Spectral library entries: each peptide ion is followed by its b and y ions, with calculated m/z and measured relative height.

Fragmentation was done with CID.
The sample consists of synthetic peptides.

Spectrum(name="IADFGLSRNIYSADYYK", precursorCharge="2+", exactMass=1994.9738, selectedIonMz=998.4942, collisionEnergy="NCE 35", mz_values=[300.155, 310.176, 430.735, 447.224, 473.239, 487.756, 504.245, 511.745, 544.298, 568.767, 588.266, 617.329, 625.830, 646.817, 659.304, 669.346, 690.333, 704.361, 704.865, 746.336, 762.378, 775.386, 843.910, 860.462, 906.434, 909.399, 974.505, 1022.483, 1087.589, 1136.526, 1250.653, 1292.627, 1337.685, 1379.659, 1408.722, 1492.743, 1523.749, 1549.765, 1686.812, 1696.833, 1811.860, 1849.875, 1882.897], intensity_values=[1, 11, 1, 1, 42, 1, 3, 1, 2, 1, 16, 4, 5, 1, 11, 3, 2, 2, 2, 36, 16, 6, 7, 10, 24, 30, 14, 5, 42, 10, 47, 4, 16, 10, 25, 1, 100, 4, 40, 1, 1, 21, 1], annotation=["b3", "y2", "b8^2", "b4", "y3", "b9^2", "b5", "y8^2", "b10^2", "y9^2", "y4", "b6", "b11^2", "y10^2", "y5", "b12^2", "y11^2", "b7", "b13^2", "y6", "b14^2", "y13^2", "b15^2", "b8", "y15^2", "y7", "b9", "y8", "b10", "y9", "b11", "y10", "b12", "y11", "b13", "y12", "b14", "y13", "b15", "y14", "y15", "b16", "y16"])

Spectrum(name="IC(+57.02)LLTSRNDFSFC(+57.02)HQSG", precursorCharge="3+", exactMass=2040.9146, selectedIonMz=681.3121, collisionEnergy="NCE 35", mz_values=[274.122, 291.130, 294.613, 368.148, 387.206, 411.664, 422.739, 428.189, 479.761, 485.198, 500.290, 537.274, 542.711, 588.219, 599.733, 601.338, 610.808, 654.324, 688.370, 721.299, 727.858, 735.288, 771.823, 822.320, 828.365, 876.403, 884.907, 940.433, 958.514, 964.923, 969.388, 1073.541, 1084.415, 1198.458, 1220.609, 1307.641], intensity_values=[11, 1, 1, 1, 8, 1, 1, 3, 2, 1, 5, 5, 2, 7, 5, 5, 6, 13, 1, 6, 1, 4, 32, 8, 52, 14, 100, 2, 1, 21, 4, 2, 2, 1, 1, 1], annotation=["b2", "y3", "y5^2", "y6^2", "b3", "y7^2", "b7^2", "y4", "b8^2", "y8^2", "b4", "b9^2", "y9^2", "y5", "y10^2", "b5", "b10^2", "b11^2", "b6", "y12^2", "b12^2", "y6", "y13^2", "y7", "y14^2", "b14^2", "y15^2", "b15^2", "b8", "y16^2", "y8", "b9", "y9", "y10", "b10", "b11"])

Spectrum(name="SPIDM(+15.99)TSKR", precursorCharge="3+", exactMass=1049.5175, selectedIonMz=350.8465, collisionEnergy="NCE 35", mz_values=[175.119, 185.092, 195.627, 246.150, 298.176, 303.214, 319.668, 377.182, 390.246, 413.203, 433.724, 438.710, 482.250, 491.294, 560.238, 638.329, 661.286, 753.356], intensity_values=[2, 15, 1, 1, 4, 4, 12, 36, 1, 4, 100, 2, 23, 1, 1, 1, 1, 1], annotation=["y1", "b2", "y3^2", "y4^2", "b3", "y2", "y5^2", "y6^2", "y3", "b4", "y7^2", "b8^2", "y8^2", "y4", "b5", "y5", "b6", "y6"])

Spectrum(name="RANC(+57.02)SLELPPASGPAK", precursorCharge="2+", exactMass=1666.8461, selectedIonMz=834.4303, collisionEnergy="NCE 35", mz_values=[315.203, 342.188, 362.703, 372.224, 419.245, 459.256, 472.735, 502.219, 521.261, 530.293, 540.308, 569.787, 589.251, 605.306, 627.346, 677.333, 702.335, 724.399, 756.380, 761.378, 831.378, 837.483, 944.462, 966.525, 1041.515, 1079.609, 1138.567, 1166.642, 1209.604, 1296.636, 1326.672, 1353.658, 1440.715, 1450.711, 1511.752, 1521.748], intensity_values=[6, 1, 1, 8, 1, 12, 1, 1, 1, 2, 1, 1, 4, 1, 12, 1, 12, 86, 1, 4, 1, 1, 100, 2, 9, 2, 1, 2, 17, 12, 1, 13, 1, 1, 1, 6], annotation=["y3", "b3", "y8^2", "y4", "y9^2", "y5", "b8^2", "b4", "b9^2", "y6", "y11^2", "b10^2", "b5", "b11^2", "y7", "b13^2", "b6", "y8", "y15^2", "b15^2", "b7", "y9", "b8", "y10", "b9", "y11", "b10", "y12", "b11", "b12", "y13", "b13", "y14", "b14", "y15", "b15"])

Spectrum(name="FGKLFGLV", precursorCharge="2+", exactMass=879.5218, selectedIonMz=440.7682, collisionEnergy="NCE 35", mz_values=[205.097, 231.170, 288.192, 297.176, 325.687, 333.192, 367.234, 382.229, 435.260, 446.276, 548.344, 593.345, 650.366, 676.439, 733.461, 763.450], intensity_values=[5, 5, 6, 1, 2, 10, 2, 34, 1, 4, 3, 20, 13, 13, 13, 100], annotation=["b2", "y2", "y3", "b5^2", "b6^2", "b3", "y7^2", "b7^2", "y4", "b4", "y5", "b5", "b6", "y6", "y7", "b7"])